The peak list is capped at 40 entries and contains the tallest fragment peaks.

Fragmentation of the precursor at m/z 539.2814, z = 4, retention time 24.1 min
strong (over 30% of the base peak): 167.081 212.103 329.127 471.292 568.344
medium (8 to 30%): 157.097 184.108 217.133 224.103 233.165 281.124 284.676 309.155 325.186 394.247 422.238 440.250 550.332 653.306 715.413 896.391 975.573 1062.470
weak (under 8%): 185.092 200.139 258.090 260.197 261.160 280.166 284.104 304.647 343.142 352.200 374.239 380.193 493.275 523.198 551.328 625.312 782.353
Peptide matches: {"C[Carbamidomethyl]PAPNLEGGPSVFIFPPNIK": 0.99}
Theoretical neutral mass: 2153.0979 Da
Precursor mass error: -0.7 ppm
Cleavages seen: 11 of 19
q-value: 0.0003
Neutral mass: 2153.096 Da
Residues the ladder does not order: C1-P2, P4-L6, P10-V12, F13-I14, I19-K20
Assignments: 568.344: y5, 329.127: b3, 212.103: int(PN), 167.081: int(PS-H2O), 471.292: y4, 715.413: y6, 325.186: int(PNL), 309.155: int(PPN), 233.165: int(FI-CO), 653.306: b6, 422.238: int(PPNI), 284.676: y5++, 1062.470: b11-H2O, 975.573: y8, 184.108: int(PN-CO), 896.391: b9, 157.097: int(PS-CO), 782.353: b7, 380.193: int(PAPN), 185.092: int(PS), 261.160: int(FI), 625.312: a6, 374.239: y3, 493.275: int(PAPNL), 258.090: b2, 523.198: b5-NH3, 260.197: y2

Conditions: The proteins underwent trypsin digestion. Data were collected with HCD fragmentation on Q Exactive.